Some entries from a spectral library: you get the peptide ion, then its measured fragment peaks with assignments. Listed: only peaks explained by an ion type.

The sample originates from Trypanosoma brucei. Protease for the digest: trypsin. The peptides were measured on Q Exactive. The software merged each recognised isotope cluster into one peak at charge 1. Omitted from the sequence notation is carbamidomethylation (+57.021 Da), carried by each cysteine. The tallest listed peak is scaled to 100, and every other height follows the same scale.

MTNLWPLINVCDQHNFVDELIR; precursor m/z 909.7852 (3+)
104.053 6 imm M
120.081 3 imm F
159.092 6 imm W
175.119 8 y1
183.149 5 int. PL-CO
200.139 5 int. NL-CO
211.145 9 int. PL
216.098 5 int. TN
228.135 3 int. NL
233.096 4 b2
329.129 9 b3-H2O
329.182 6 int. TNL
347.140 21 b3
414.214 3 int. NLW
432.229 11 a4
438.273 6 int. PLIN
460.223 14 b4
530.332 9 y4
645.357 3 y5
646.300 9 b5
1005.532 7 y8
1033.021 7 y17-NH3²⁺
1142.594 7 y9
1270.639 3 y10
1385.669 2 y11
1545.689 8 y12
1758.812 12 y14
1871.902 15 y15
2082.048 100 y17
2251.116 2 y18-NH3
2268.115 22 y18
Chance of being right: 99%

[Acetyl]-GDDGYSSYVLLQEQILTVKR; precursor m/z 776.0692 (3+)
100.040 26 b1
101.071 12 imm Q
136.076 100 imm Y
173.129 20 int. TV-CO
175.119 36 y1
201.124 19 int. TV
215.067 52 b2
215.139 14 int. LT
231.061 19 int. DD
288.083 44 int. DDG
330.094 55 b3
338.136 26 int. YSS
350.170 16 int. SYV
387.115 67 b4
437.204 22 int. SSYV
503.329 25 y4
616.412 23 y5
857.557 20 y7
986.599 31 y8
1114.662 89 y9
1227.748 54 y10
1777.020 84 y15
Chance of being right: 99%